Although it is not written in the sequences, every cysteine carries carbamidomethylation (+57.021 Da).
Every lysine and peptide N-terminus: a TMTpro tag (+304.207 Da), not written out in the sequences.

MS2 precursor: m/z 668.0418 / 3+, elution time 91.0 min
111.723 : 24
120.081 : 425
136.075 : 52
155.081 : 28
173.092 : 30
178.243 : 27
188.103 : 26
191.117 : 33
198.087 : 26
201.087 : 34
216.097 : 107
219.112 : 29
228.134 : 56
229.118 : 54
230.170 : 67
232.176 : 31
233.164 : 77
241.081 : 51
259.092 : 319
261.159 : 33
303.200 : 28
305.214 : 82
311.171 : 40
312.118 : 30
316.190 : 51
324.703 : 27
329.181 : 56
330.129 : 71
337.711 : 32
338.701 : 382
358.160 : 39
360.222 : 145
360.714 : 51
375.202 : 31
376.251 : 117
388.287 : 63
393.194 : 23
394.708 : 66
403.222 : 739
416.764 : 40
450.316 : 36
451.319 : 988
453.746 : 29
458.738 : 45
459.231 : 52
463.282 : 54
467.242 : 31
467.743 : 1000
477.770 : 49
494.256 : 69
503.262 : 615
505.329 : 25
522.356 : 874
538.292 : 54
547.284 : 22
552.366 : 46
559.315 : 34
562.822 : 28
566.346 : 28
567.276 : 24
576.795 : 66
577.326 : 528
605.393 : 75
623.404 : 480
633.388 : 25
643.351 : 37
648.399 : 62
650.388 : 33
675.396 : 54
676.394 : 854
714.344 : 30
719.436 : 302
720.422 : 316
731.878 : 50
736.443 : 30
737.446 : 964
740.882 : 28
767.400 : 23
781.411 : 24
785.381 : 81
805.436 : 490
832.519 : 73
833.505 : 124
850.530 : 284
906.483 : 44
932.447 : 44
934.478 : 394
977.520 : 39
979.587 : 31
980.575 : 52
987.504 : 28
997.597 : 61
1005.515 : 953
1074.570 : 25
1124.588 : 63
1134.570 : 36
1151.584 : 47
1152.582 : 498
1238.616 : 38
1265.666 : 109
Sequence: ASNVEEAFINTAK 0.99
Mods: only the fixed ones; Chemical formula: C76[13C]14H146N18[15N]4O28; Intensity explained: 71%; Protein match: Ras-related protein Rab-2A (RAB2A, P61019); Location: 153-165; Species: Homo sapiens; Order not fixed by the main ion series: none
Fragment ions:
| m/z | ion |
|---|---|
| 451.319 | y1 |
| 522.356 | y2 |
| 623.404 | y3 |
| 737.446 | y4 |
| 850.530 | y5 |
| 997.597 | y6 |
| 376.251 | b1 |
| 463.282 | b2 |
| 577.326 | b3 |
| 676.394 | b4 |
| 805.436 | b5 |
| 934.478 | b6 |
| 1005.515 | b7 |
| 1152.582 | b8 |
| 1265.666 | b9 |
| 505.329 | y2-NH3 |
| 605.393 | y3-H2O |
| 303.200 | y3-H2O++ |
| 719.436 | y4-H2O |
| 720.422 | y4-NH3 |
| 360.222 | y4-H2O++ |
| 360.714 | y4-NH3++ |
| 832.519 | y5-H2O |
| 833.505 | y5-NH3 |
| 416.764 | y5-H2O++ |
| 979.587 | y6-H2O |
| 980.575 | y6-NH3 |
| 559.315 | b3-H2O |
| 987.504 | b7-H2O |
| 1134.570 | b8-H2O |
| 648.399 | a4 |
| 906.483 | a6 |
| 977.520 | a7 |
| 1124.588 | a8 |
| 155.081 | TA-H2O internal |
| 173.092 | TA internal |
| 188.103 | NT-CO internal |
| 191.117 | AF-CO internal |
| 198.087 | NT-H2O internal |
| 201.087 | EA internal |
| 216.097 | NT internal |
| 219.112 | AF internal |
| 228.134 | IN internal |
| 229.118 | VE internal |
| 233.164 | FI-CO internal |
| 241.081 | EE-H2O internal |
| 259.092 | EE internal |
| 261.159 | FI internal |
| 311.171 | INT-H2O internal |
| 312.118 | EEA-H2O internal |
| 329.181 | INT internal |
| 330.129 | EEA internal |
| 358.160 | VEE internal |
| 375.202 | FIN internal |
| 120.081 | immonium F |
| 305.214 | whole tag |

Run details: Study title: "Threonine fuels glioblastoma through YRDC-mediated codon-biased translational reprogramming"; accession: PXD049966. Taxon: Homo sapiens. Sample conditions: strain: GSC456; material: glioblastoma stem cells; health: glioblastoma; fraction: 04. Proteins were cut into peptides with trypsin. The spectra come from Orbitrap Fusion Lumos, and fragmentation was by HCD.